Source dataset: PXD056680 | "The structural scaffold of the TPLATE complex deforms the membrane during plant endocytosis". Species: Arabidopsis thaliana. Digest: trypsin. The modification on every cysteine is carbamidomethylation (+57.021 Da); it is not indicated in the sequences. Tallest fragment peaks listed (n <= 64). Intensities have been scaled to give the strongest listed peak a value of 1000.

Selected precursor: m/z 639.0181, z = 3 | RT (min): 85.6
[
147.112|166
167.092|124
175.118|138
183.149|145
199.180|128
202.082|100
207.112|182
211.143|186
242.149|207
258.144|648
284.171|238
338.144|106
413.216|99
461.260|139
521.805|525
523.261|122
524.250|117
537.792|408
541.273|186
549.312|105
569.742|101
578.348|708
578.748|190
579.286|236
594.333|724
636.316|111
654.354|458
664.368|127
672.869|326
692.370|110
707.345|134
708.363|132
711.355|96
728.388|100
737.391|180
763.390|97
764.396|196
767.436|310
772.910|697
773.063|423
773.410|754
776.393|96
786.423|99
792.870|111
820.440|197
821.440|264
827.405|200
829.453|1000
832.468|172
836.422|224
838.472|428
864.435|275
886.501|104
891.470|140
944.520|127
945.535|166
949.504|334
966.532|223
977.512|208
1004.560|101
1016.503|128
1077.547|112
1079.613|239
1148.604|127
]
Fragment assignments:
147.112 → y1+
207.112 → y3++
242.149 → int. QL
258.144 → b3+
284.171 → y2+
338.144 → int. AEH
413.216 → y3+
523.261 → y4-H2O+
524.250 → y4-NH3+
541.273 → y4+
654.354 → y5+
672.869 → y11++
708.363 → b7+
728.388 → y12-H2O++
737.391 → y12++
764.396 → y13-NH3++
767.436 → y6+
772.910 → y13++
773.410 → y13++ 13C
820.440 → y14-H2O++
821.440 → y7-NH3+
829.453 → y14++
836.422 → b8+
838.472 → y7+
949.504 → b9+
966.532 → y8+
1079.613 → y9+
1148.604 → b11+
Sequences that fit:
#1 SGILAEHQLQALLQEHK | 99%
Elemental formula: C84H139N25O26
Calculated mass: 1914.0323 Da
Precursor mass error: +0.1 ppm
Intensity explained: 54%
Bonds covered: 14 of 16
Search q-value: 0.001
Measured neutral mass: 1914.032 Da
Cleavage: one end was not made by the enzyme
Residues the ladder does not order: S1-I3